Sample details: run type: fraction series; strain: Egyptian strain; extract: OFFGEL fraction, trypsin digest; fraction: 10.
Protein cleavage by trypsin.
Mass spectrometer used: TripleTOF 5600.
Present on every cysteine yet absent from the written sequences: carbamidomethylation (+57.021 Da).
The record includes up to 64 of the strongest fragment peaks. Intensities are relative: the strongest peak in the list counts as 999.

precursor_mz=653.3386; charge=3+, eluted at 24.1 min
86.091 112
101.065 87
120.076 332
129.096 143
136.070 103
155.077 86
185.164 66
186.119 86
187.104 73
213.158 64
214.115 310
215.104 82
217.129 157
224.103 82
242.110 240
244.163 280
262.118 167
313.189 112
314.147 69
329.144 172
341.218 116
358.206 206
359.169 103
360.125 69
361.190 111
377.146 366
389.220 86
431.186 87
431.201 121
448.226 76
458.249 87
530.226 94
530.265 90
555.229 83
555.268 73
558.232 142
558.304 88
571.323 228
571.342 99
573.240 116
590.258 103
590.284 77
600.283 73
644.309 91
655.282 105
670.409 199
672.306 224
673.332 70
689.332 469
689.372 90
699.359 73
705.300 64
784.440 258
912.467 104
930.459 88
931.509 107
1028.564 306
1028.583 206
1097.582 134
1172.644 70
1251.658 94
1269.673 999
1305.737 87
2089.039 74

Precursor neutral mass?
First m/z − 1.00728, then × 3: 1956.994 Da.

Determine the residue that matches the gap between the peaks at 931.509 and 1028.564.
The peaks are 97.055 apart, matching proline (P) with residue mass 97.053.

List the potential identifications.
FNDVNVPGSPFNVNVNPK - 0.99

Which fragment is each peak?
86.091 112 none
101.065 87 none
120.076 332 none
129.096 143 none
136.070 103 none
155.077 86 none
185.164 66 none
186.119 86 none
187.104 73 none
213.158 64 none
214.115 310 none
215.104 82 int(DV)
217.129 157 none
224.103 82 none
242.110 240 none
244.163 280 y2
262.118 167 b2
313.189 112 int(VNV)
314.147 69 none
329.144 172 none
341.218 116 none
358.206 206 y3
359.169 103 none
360.125 69 b3-NH3
361.190 111 int(FNV)
377.146 366 b3
389.220 86 none
431.186 87 none
431.201 121 none
448.226 76 none
458.249 87 none
530.226 94 none
530.265 90 none
555.229 83 none
555.268 73 none
558.232 142 none
558.304 88 y10^2
571.323 228 y5
571.342 99 none
573.240 116 b5-NH3
590.258 103 b5
590.284 77 none
600.283 73 int(PGSPFN)
644.309 91 none
655.282 105 none
670.409 199 none
672.306 224 b6-NH3
673.332 70 none
689.332 469 b6
689.372 90 none
699.359 73 none
705.300 64 none
784.440 258 y7
912.467 104 none
930.459 88 none
931.509 107 y8
1028.564 306 y9
1028.583 206 none
1097.582 134 y10-H2O
1172.644 70 none
1251.658 94 y12-H2O
1269.673 999 y12
1305.737 87 none
2089.039 74 none

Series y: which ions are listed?
y2, y3, y5, y7, y8, y9, y10 and y12.

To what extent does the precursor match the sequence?
Expected m/z 653.3304; deviation +12.5 ppm.

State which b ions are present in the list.
b2, b3, b5 and b6.